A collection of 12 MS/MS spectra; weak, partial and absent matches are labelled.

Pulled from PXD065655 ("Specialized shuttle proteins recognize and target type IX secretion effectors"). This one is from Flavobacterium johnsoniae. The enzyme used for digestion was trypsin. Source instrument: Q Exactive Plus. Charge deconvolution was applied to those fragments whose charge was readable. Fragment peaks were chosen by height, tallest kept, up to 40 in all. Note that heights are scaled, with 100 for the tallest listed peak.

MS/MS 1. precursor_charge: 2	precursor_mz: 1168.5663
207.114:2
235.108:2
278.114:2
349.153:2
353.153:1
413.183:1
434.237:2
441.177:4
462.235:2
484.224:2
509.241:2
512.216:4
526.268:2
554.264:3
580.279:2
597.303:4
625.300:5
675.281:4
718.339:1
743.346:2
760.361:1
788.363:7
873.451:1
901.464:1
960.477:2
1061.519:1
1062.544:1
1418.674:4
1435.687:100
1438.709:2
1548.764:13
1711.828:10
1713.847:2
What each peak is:
mz,ion
207.114,a_2
235.108,b_2
278.114,int NY
434.237,a_5
441.177,int GGYY
462.235,b_5
597.303,a_6
625.300,b_6
718.339,y_12(2+)
788.363,b_7
873.451,y_7
960.477,y_8
1061.519,y_9
1418.674,y_12-NH3
1435.687,y_12
1548.764,y_13
1711.828,b_15
What it could be:
1. YAIGGYYIPNYTSFTSYLSR [fairly high]
Modifications: none
Calculated mass: 2335.1161 Da
Residues whose order the peaks leave open: Y1-A2, I3-G5, P9-Y11, F14-T15, S16-R20

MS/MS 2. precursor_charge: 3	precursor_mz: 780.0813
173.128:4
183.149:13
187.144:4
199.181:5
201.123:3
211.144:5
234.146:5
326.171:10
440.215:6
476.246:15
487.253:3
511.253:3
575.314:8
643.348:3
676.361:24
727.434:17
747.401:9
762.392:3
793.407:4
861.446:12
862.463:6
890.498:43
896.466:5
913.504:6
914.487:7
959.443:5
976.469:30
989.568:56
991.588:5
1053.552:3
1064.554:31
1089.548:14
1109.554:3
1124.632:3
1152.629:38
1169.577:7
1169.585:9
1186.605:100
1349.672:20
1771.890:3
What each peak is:
mz,ion
173.128,int LS-CO
183.149,int PL-CO
201.123,int LS
211.144,int PL
234.146,y_2
326.171,int PLD
440.215,int PLDN
476.246,y_4
511.253,int PLDNA
575.314,y_5
676.361,y_6
727.434,b_7
747.401,y_7
861.446,y_8
890.498,b_8
959.443,y_9-NH3
976.469,y_9
989.568,b_9
1089.548,y_10
1124.632,a_10
1152.629,b_10
1169.577,y_11-NH3
1186.605,y_11
1349.672,y_12
What it could be:
1. KPTLSSLYVYPLDNATVNQSK [high]
Modifications: none
Calculated mass: 2337.2216 Da
Residues whose order the peaks leave open: K1-L7, N18-Q19, S20-K21

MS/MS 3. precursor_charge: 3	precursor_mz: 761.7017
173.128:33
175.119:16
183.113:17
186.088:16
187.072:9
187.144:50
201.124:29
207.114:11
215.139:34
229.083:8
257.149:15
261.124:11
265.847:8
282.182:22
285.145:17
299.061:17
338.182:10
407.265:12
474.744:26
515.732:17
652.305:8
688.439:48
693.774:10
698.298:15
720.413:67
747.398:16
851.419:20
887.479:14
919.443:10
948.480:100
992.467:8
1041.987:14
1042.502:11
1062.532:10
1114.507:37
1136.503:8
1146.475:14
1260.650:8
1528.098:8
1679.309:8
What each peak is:
mz,ion
173.128,a_2
183.113,b_2-H2O
201.124,b_2
282.182,b_3-H2O
474.744,y_8(2+)
851.419,y_7
948.480,y_8
992.467,y_17(2+)
1041.987,y_18(2+)
1062.532,y_9
What it could be:
1. VTVDDTNKNFSNPSDFNLQK [fairly high]
Modifications: none
Calculated mass: 2282.0815 Da
Residues whose order the peaks leave open: V1-T2, D4-S11, S14-K20

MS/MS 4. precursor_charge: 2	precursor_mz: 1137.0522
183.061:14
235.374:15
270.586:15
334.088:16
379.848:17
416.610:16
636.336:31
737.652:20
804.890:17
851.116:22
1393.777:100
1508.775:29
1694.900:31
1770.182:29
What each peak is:
mz,ion
636.336,y_6
1393.777,y_13
1508.775,y_14
What it could be:
1. GQETYGEDPYLTAVLGDAFVK [low]

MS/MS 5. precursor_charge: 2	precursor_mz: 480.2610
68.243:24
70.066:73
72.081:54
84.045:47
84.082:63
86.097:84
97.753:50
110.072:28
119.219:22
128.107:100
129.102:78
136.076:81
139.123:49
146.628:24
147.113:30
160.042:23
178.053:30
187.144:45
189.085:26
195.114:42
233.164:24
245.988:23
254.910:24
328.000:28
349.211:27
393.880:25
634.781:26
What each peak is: -
What it could be: none found

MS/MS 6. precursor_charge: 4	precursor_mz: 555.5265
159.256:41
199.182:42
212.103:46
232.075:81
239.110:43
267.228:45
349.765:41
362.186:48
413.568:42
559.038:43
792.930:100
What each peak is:
mz,ion
232.075,b_2
362.186,y_6(2+)
What it could be:
1. AC[+57.0215]AFADPFKFEVLDDKAFK [low]

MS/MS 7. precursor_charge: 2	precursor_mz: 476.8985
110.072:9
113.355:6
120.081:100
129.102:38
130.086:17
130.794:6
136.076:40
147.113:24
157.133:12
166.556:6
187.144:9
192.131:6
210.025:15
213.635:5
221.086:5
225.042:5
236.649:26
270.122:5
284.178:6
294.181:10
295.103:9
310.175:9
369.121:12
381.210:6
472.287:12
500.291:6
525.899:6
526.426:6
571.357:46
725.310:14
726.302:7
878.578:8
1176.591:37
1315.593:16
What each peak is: -
What it could be: unidentified

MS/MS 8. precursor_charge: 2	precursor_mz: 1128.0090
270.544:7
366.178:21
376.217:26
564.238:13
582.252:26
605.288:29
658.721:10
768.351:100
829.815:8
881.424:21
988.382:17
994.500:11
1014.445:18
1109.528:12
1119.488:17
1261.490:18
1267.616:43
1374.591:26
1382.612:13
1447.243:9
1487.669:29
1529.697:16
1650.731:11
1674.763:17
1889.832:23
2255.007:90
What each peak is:
mz,ion
366.178,b_3
376.217,y_3
564.238,b_5-H2O
582.252,b_5
605.288,y_6
768.351,y_7
881.424,y_8
988.382,b_9
1109.528,y_10
1119.488,precursor-NH3(2+)
1261.490,b_12
1267.616,y_12
1374.591,b_13
1487.669,b_14
1529.697,y_14
1650.731,b_15
1889.832,y_18
2255.007,precursor
What it could be:
1. LDHSEGSFDSADLIYGGDTQK [high]
Modifications: none
Calculated mass: 2254.0026 Da
Residues whose order the peaks leave open: L1-H3, S4-E5, G6-S7, F8-D9, S10-A11, G16-D18, T19-K21

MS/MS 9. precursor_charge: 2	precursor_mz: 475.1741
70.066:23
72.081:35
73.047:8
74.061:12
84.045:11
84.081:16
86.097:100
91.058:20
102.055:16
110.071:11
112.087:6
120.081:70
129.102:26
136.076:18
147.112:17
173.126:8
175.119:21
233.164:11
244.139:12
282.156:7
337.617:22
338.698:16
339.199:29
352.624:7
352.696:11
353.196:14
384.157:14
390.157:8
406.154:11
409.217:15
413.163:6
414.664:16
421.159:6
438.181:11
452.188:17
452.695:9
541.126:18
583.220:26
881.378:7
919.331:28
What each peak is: -
What it could be: unknown

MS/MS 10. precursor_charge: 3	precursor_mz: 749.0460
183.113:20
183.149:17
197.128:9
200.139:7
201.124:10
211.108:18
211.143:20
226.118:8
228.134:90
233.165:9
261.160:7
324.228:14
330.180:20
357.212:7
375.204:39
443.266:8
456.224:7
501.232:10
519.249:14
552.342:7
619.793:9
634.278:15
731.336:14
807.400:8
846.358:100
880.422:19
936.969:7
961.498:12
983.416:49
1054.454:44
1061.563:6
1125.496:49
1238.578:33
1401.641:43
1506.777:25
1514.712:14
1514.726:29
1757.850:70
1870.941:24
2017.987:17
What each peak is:
mz,ion
200.139,a_2
211.108,b_2-NH3
228.134,b_2
233.165,int FL-CO
261.160,int FL
357.212,int LGSV
375.204,b_3
519.249,y_4
619.793,y_11(2+)
634.278,y_5
807.400,y_14(2+)
846.358,y_7
983.416,y_8
1054.454,y_9
1125.496,y_10
1238.578,y_11
1401.641,y_12
1514.726,y_13
1757.850,y_16
1870.941,y_17
2017.987,y_18
What it could be:
1. LNFLGSVLYLAAHPDDENTR [high]
Modifications: none
Calculated mass: 2244.1175 Da
Residues whose order the peaks leave open: L1-N2, G5-S6, P14-D15, E17-R20

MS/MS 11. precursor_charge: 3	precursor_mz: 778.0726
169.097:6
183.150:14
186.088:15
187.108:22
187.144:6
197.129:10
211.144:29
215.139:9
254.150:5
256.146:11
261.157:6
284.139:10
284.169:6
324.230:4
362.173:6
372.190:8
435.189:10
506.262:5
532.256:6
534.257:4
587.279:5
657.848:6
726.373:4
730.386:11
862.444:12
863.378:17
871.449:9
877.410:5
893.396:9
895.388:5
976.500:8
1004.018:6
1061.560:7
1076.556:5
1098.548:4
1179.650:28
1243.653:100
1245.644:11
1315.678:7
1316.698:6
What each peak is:
mz,ion
169.097,b_2-H2O
187.108,b_2
284.169,y_2
362.173,int FDV
372.190,b_4
435.189,int TAFD
657.848,y_12(2+)
730.386,y_6
877.410,y_7
976.500,y_8
1179.650,y_11-CH4SO
1243.653,y_11
What it could be:
1. SVGQITAFDVAPAVVM[+15.9949]FLGEHK [fairly high]
Modifications: oxidation on M16
Calculated mass: 2331.1933 Da
Residues whose order the peaks leave open: S1-V2, G3-Q4, I5-V10, P12-V14, F17-E20, H21-K22

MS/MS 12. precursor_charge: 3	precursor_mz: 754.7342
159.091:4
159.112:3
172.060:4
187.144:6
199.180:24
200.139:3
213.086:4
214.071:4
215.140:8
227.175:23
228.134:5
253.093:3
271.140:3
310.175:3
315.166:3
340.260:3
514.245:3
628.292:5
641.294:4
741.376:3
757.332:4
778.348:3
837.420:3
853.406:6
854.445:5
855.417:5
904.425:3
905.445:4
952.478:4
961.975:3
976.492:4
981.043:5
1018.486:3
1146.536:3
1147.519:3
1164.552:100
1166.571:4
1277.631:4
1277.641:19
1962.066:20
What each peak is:
mz,ion
187.144,int TI-CO
199.180,a_2
200.139,int LN-CO
213.086,int PD
215.140,int TI
227.175,b_2
228.134,int LN
315.166,int LNS
340.260,b_3
853.406,y_7
952.478,y_8
961.975,y_17(2+)
1146.536,y_10-H2O
1147.519,y_10-NH3
1164.552,y_10
1277.641,y_11
What it could be:
1. LLLNSTETIIPDVSKDDFNK [fairly high]
Modifications: none
Calculated mass: 2261.1791 Da
Residues whose order the peaks leave open: N4-I9, P11-D12, S14-K20